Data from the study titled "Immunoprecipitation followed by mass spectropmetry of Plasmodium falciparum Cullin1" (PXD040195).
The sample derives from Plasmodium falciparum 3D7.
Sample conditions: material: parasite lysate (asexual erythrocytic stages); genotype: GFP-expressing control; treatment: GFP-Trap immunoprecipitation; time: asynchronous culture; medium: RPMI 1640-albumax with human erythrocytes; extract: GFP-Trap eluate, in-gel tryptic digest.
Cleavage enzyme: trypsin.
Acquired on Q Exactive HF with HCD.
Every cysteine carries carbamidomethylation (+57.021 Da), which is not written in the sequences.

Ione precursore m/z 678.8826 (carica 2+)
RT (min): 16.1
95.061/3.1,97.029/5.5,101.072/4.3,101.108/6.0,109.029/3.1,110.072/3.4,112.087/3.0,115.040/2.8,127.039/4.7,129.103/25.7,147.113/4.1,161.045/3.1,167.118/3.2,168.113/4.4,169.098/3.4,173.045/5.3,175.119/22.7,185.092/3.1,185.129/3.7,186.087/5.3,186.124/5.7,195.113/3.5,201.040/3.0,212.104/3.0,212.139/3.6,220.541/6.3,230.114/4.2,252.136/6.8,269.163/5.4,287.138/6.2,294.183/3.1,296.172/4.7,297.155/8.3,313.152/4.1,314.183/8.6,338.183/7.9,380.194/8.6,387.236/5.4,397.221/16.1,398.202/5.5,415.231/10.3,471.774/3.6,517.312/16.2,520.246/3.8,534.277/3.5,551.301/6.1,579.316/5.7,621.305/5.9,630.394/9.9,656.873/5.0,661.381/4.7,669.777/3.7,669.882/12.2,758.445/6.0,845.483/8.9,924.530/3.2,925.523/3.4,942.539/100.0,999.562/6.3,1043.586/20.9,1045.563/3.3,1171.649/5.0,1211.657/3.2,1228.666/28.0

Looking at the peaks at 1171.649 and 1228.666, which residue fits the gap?
The gap amounts to 57.017; the matching residue is glycine (G) at residue mass 57.021.

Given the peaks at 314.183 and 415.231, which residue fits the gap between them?
The observed gap, 101.048, agrees with the residue mass of threonine (T), 101.048.

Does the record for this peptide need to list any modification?
No modifications to list.

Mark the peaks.
y9 (942.539) | y12 (1228.666) | y1 (175.119) | y10 (1043.586) | y5 (517.312) | b4-H2O (397.221) | parent-H2O++ (669.882) | b4 (415.231) | y6 (630.394) | y8 (845.483) | b3 (314.183) | b3-NH3 (297.155) | internal GQT (287.138) | a1 (101.108) | b2 (186.124) | b4-NH3 (398.202) | a4 (387.236) | internal GQ (186.087) | y11 (1171.649) | b3-H2O (296.172) | b2-H2O (168.113) | immonium Q (101.072) | internal QT (230.114) | internal PSQ (313.152) | y9++ (471.774) | b2-NH3 (169.098) | y9-H2O (924.530) | internal PS (185.092) | internal QT-H2O (212.104) | immonium R-NH3 (112.087)

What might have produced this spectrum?
1. KGQTPSQIGATLR: 99%

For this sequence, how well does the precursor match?
We calculate m/z 678.8833, so the error is -1.1 ppm.

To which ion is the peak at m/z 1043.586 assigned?
The signal at m/z 1043.586 corresponds to y10, namely the last 10 residues (TPSQIGATLR), charge 1+.